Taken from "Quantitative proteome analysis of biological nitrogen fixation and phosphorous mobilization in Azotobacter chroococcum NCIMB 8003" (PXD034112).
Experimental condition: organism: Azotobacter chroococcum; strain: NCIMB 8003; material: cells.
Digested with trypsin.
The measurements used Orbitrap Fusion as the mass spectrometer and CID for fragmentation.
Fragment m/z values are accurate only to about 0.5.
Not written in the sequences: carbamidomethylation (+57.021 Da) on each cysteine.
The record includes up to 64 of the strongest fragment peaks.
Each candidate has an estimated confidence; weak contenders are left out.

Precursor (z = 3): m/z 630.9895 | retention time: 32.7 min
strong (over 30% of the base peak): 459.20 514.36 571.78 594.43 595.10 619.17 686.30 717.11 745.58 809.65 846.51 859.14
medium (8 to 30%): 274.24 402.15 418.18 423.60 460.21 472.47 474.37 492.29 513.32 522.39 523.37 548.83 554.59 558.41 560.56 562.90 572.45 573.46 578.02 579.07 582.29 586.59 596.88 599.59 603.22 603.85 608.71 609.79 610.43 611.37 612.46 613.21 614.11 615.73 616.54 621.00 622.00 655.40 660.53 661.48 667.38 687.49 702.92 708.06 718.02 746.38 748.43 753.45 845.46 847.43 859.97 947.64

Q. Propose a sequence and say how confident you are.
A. RGTAPVTCTTCGGIGQVR, 0.99

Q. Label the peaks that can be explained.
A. 274.24 -> y2, 402.15 -> y3, 459.20 -> y4, 572.45 -> y5, 686.30 -> y7, 846.51 -> y8, 474.37 -> y9(2+), 753.45 -> y14(2+), 582.29 -> b6, 603.22 -> b11(2+), 660.53 -> b13(2+), 717.11 -> b14(2+), 745.58 -> b15(2+), 809.65 -> b16(2+), 859.14 -> b17(2+), 514.36 -> b10-H2O(2+), 594.43 -> b11-H2O(2+), 655.40 -> y12(2+) or a7, 460.21 -> y4 isotope, 573.46 -> y5 isotope, 687.49 -> y7 isotope, 847.43 -> y8 isotope

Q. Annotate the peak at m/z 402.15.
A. Identity of m/z 402.15: y3 - the last 3 residues (QVR), charge 1+.